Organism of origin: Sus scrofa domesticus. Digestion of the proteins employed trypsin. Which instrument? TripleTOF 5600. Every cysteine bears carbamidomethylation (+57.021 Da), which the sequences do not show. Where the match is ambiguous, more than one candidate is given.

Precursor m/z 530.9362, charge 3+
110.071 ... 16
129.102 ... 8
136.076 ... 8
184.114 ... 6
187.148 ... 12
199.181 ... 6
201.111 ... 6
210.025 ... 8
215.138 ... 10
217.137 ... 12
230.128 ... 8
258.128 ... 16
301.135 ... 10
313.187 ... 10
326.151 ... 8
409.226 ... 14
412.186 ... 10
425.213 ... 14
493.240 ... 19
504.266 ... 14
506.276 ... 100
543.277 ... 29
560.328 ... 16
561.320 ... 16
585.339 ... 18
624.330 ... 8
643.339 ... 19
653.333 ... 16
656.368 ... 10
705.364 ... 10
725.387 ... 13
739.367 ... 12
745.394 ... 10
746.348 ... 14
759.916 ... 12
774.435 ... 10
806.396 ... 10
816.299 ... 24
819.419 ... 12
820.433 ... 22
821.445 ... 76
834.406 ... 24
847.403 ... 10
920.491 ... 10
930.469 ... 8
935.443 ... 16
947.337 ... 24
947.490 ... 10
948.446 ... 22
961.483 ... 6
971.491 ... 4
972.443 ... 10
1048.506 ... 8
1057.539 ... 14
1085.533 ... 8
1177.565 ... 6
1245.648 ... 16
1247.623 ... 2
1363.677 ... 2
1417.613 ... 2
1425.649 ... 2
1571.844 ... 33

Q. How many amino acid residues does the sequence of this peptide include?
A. Residue count: 13.

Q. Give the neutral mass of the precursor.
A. 1589.787 Da, where the mass equals 3 times (m/z − 1.00728).

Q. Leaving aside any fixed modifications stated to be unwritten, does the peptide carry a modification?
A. No modification to report.

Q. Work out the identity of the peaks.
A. 506.276 is y4 | 543.277 is b5 | 493.240 is y12+++ | 643.339 is y5 | 110.071 is H immonium | 935.443 is y7 | 653.333 is y10++ | 1057.539 is a9 | 409.226 is y3 | 739.367 is y12++ | 806.396 is y6 | 656.368 is b6 | 136.076 is Y immonium | 930.469 is b8-H2O | 1048.506 is y8 | 1085.533 is b9 | 1177.565 is y9

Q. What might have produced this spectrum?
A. IGDKEIEYHPSFR
Probability: 99%